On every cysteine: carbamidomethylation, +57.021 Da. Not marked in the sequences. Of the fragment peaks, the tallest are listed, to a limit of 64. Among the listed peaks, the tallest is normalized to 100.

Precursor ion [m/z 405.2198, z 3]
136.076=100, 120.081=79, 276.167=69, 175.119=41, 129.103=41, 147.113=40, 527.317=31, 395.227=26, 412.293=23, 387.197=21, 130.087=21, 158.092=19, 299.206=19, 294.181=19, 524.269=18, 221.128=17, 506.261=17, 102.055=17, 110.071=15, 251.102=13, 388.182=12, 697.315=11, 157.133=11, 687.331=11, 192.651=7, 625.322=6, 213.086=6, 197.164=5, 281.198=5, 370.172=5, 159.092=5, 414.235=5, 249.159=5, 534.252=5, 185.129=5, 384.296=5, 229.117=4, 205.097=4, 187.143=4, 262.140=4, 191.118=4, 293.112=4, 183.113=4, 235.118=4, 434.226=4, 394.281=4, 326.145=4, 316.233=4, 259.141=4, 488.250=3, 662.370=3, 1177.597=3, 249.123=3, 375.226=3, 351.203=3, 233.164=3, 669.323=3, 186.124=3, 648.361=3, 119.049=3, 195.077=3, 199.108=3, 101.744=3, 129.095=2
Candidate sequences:
- KGLIDYETFK	99%
Precursor error: -1.2 ppm; Bond coverage: 8 of 9; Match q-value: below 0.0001; Protein: Desmoplakin (DSP, P15924); Protein's organism: Homo sapiens; Residues whose order the peaks leave open: K1-G2
Peak identities:
136.076=100 "immonium Y", 120.081=79 "immonium F", 276.167=69 "?", 175.119=41 "?", 129.103=41 "y1-H2O", 147.113=40 "y1", 527.317=31 "b5", 395.227=26 "y3", 412.293=23 "b4", 387.197=21 "?", 130.087=21 "y1-NH3", 158.092=19 "?", 299.206=19 "b3", 294.181=19 "y2", 524.269=18 "y4", 221.128=17 "int(TF-CO)", 506.261=17 "y4-H2O", 102.055=17 "immonium E", 110.071=15 "?", 251.102=13 "?", 388.182=12 "?", 697.315=11 "?", 157.133=11 "?", 687.331=11 "y5", 192.651=7 "?", 625.322=6 "?", 213.086=6 "?", 197.164=5 "?", 281.198=5 "b3-H2O", 370.172=5 "?", 159.092=5 "?", 414.235=5 "?", 249.159=5 "?", 534.252=5 "?", 185.129=5 "?", 384.296=5 "a4", 229.117=4 "int(ID)", 205.097=4 "?", 187.143=4 "?", 262.140=4 "?", 191.118=4 "?", 293.112=4 "int(YE)", 183.113=4 "?", 235.118=4 "?", 434.226=4 "?", 394.281=4 "b4-H2O", 326.145=4 "?", 316.233=4 "?", 259.141=4 "?", 488.250=3 "?", 662.370=3 "?", 1177.597=3 "?", 249.123=3 "int(TF)", 375.226=3 "?", 351.203=3 "?", 233.164=3 "?", 669.323=3 "y5-H2O", 186.124=3 "b2", 648.361=3 "?", 119.049=3 "?", 195.077=3 "?", 199.108=3 "?", 101.744=3 "?", 129.095=2 "?"

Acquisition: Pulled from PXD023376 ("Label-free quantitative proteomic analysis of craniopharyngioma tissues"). The sample is from Homo sapiens. Experimental condition: material: tumor tissue; clinical group: adamantinomatous craniopharyngioma. The enzyme used for digestion was trypsin. Run on Q Exactive Plus, fragmented with HCD.